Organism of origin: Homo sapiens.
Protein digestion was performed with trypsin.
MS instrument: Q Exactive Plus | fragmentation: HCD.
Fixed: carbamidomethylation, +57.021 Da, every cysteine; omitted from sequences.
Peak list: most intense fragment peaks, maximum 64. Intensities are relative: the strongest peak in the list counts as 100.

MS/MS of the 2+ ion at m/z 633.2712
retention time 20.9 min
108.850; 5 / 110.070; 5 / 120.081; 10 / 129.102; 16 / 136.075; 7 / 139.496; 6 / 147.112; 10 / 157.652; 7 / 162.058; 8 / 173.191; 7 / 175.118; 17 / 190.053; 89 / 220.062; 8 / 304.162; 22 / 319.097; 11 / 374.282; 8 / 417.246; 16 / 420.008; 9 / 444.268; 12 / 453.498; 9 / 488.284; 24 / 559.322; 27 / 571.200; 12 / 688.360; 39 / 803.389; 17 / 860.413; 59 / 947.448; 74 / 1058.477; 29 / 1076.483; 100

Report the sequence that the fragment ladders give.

Converting the precursor at m/z 633.2712 (2+) to neutral mass gives 1264.528 Da.

y series, reading in from the C-terminus, initial value water plus a proton (19.018):
y1 175.118: +156.100 = R
y2 304.162: +129.044 = E
y3 417.246: +113.084 = L/I
y4 488.284: +71.038 = A
y5 559.322: +71.038 = A
y6 688.360: +129.038 = E
y7 803.389: +115.029 = D
y8 860.413: +57.024 = G
y9 947.448: +87.035 = S
y10 1076.483: +129.035 = E
Interval from the last y ion to the full peptide (MH+): 189.05 = M(+15.99) with the terminal +42.01

Start at 1.007 (a proton) and follow the b series from the N-terminus:
b1 190.053: +189.046 = M(+15.99) with the terminal +42.01
b2 319.097: +129.044 = E

Calculated mass 1264.524 Da; matched peptide (+42.01)-M(+15.99)ESGDEAAIER. Telling L from I takes more than these masses.

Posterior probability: 99%
Ions assigned:
| m/z | ion |
|---|---|
| 162.06 | a1 |
| 175.12 | y1 |
| 190.05 | b1 |
| 304.16 | y2 |
| 319.10 | b2 |
| 417.25 | y3 |
| 488.28 | y4 |
| 559.32 | y5 |
| 688.36 | y6 |
| 803.39 | y7 |
| 860.41 | y8 |
| 947.45 | y9 |
| 1058.48 | y10-H2O |
| 1076.48 | y10 |